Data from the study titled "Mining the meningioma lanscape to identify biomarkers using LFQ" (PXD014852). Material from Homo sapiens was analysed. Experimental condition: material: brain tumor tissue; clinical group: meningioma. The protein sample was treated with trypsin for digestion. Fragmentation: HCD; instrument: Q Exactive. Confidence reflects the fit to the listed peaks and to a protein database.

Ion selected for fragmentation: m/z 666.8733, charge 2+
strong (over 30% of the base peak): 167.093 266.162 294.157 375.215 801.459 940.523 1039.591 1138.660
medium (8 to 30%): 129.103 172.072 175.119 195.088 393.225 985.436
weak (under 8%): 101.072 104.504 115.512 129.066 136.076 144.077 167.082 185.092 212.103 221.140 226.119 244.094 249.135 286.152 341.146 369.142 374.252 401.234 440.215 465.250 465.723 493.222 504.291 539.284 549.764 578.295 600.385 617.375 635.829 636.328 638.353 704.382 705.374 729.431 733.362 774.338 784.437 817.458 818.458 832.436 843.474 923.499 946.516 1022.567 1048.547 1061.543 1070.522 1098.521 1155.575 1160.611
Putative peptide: H[Carbamidomethyl]VVPNEVVVQR, moderate; alternatively [Carbamidomethyl]-HVVPNEVVVQR, very weak
Peak assignments for the leading candidate:
mz,ion
101.072,imm(Q)
167.093,a1+
175.119,y1+
212.103,int. PN
244.094,int. NE
266.162,a2+
286.152,y2-NH3+
294.157,b2+
341.146,int. PNE
375.215,b3-H2O+
393.225,b3+
440.215,int. VPNE
539.284,int. PNEVV
600.385,y5+
638.353,int. PNEVVV
705.374,a6+
729.431,y6+
733.362,b6+
832.436,b7+
843.474,y7+
923.499,y8-NH3+
940.523,y8+
1022.567,y9-NH3+
1039.591,y9+
1138.660,y10+